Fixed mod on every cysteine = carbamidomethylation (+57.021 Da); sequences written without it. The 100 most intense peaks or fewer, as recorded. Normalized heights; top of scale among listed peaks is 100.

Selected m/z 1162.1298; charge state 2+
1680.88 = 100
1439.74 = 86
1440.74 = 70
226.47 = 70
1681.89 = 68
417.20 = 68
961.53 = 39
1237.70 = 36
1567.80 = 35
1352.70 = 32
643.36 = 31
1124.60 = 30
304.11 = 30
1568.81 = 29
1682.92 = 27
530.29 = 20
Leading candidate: TSDLLILQSDLYTSVEGTLVR, high
Monoisotopic mass: 2322.2319 Da; Matched intensity: 88%; Cleavages seen: 10 of 20; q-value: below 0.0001; Protein's organism: Solanum lycopersicum; Order not fixed by the main ion series: T1-D3, T13-R21
Fragment matches:
| m/z | ion |
|---|---|
| 961.53 | y9 |
| 1124.60 | y10 +Y |
| 1237.70 | y11 +L |
| 1352.70 | y12 +D |
| 1439.74 | y13 +S |
| 1567.80 | y14 +Q |
| 1680.88 | y15 +L |
| 304.11 | b3 +TSD |
| 417.20 | b4 +L |
| 530.29 | b5 +L |
| 643.36 | b6 +I |
| 1440.74 | y13 isotope |
| 1568.81 | y14 isotope |
| 1681.89 | y15 isotope |

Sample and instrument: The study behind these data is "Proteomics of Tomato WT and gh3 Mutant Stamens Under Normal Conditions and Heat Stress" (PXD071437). Organism: Solanum lycopersicum. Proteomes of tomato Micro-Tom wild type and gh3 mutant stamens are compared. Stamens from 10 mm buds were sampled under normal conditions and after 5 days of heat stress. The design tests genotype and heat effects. Cleavage enzyme: trypsin. The spectra were recorded on Q Exactive.